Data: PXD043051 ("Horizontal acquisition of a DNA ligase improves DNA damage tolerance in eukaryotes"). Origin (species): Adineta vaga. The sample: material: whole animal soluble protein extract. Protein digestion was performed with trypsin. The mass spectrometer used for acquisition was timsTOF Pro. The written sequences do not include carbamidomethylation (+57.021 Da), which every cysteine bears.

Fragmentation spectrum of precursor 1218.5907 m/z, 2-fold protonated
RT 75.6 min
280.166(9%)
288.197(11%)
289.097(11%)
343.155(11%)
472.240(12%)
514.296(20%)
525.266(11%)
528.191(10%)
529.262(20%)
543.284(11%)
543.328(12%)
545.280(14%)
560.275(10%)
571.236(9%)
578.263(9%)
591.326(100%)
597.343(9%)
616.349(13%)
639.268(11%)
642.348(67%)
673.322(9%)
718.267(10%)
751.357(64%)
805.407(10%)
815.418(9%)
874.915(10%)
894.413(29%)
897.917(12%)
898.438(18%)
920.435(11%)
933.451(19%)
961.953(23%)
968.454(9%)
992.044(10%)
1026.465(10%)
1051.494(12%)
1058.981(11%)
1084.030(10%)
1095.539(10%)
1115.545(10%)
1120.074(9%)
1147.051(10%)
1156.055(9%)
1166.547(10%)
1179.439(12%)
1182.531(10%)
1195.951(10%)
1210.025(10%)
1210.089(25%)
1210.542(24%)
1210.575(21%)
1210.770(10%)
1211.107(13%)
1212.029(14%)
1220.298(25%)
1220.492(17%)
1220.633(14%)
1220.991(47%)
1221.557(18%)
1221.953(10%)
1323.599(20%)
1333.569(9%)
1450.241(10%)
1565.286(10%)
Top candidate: VTALEGAPFNINCNAICPGYVR (90%)
Calculated mass: 2435.1726 Da
Precursor mass error: -2.4 ppm
Order not fixed by the main ion series: V1-L4, P8-I11, N12-I16, P18-R22
Annotation: 591.326 -> y5; 751.357 -> y6; 1323.599 -> y11; 897.917 -> y15++; 933.451 -> y16++; 961.953 -> y17++; 1026.465 -> y18++; 514.296 -> b5; 642.348 -> b7; 1210.089 -> precursor-NH3++